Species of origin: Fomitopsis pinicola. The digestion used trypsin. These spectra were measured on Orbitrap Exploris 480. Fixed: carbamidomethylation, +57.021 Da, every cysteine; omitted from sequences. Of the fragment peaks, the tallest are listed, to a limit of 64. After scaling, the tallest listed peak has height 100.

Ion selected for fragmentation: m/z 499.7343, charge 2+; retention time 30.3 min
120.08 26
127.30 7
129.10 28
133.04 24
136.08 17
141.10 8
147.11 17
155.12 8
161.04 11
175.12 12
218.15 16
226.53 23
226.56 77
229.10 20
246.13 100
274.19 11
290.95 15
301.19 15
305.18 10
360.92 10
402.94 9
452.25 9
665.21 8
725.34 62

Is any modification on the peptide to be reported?
The answer is no.

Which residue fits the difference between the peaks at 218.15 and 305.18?
Gap: 87.03 | Match: serine (S) | Residue mass: 87.03

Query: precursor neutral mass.
997.454 Da [(m/z − 1.00728) × 2].

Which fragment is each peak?
a_2 246.13
y_7 725.34
y_1-H2O 129.10
imm F 120.08
a_1 133.04
y_1 147.11
y_2 218.15
y_3 305.18
y_4 452.25

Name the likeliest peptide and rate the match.
- CLGTDFSAK (confidence 99%)

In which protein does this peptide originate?
Linoleate diol synthase (FOMPIDRAFT_99109, S8FQU7, Fomitopsis schrenkii), residues 988 to 996.